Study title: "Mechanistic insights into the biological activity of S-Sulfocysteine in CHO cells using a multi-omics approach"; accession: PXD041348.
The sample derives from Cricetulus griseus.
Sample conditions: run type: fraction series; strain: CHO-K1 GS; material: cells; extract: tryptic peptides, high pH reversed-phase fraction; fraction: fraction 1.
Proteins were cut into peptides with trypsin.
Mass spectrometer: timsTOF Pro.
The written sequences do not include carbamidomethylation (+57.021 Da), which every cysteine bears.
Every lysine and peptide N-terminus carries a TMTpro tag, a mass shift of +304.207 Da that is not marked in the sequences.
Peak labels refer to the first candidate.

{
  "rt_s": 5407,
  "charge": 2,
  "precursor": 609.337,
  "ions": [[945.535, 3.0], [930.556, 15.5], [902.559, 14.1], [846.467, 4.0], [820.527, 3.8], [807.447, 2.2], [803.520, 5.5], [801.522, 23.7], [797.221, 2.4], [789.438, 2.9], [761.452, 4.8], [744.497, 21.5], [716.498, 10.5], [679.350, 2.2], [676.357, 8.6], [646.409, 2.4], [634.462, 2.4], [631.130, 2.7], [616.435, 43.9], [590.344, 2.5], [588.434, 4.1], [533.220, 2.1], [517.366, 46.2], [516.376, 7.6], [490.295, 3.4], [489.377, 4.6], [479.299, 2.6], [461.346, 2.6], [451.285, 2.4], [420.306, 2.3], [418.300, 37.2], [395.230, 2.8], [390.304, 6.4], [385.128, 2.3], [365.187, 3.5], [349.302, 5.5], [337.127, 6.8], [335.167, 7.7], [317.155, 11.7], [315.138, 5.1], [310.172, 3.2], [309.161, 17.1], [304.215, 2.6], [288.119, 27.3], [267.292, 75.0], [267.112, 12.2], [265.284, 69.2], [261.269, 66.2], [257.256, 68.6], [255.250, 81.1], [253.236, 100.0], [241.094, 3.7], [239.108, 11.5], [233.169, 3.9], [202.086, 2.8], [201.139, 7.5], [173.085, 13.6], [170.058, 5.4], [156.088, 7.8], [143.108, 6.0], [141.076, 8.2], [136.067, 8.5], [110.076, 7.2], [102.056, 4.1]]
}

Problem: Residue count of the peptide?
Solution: The peptide has 9 residues.

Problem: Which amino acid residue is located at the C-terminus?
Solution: The residue is aspartate (D).

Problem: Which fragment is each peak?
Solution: 288.119 y3 +PGD | 418.300 b1 +I | 517.366 b2 +V | 616.435 b3 +V | 744.497 b4 +Q | 801.522 b5 +G | 930.556 b6 +E | 390.304 a1 | 489.377 a2 | 588.434 a3 | 716.498 a4 | 902.559 a6 | 102.056 Imm-E

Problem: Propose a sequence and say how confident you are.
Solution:
1. IVVQGEPGD: 98%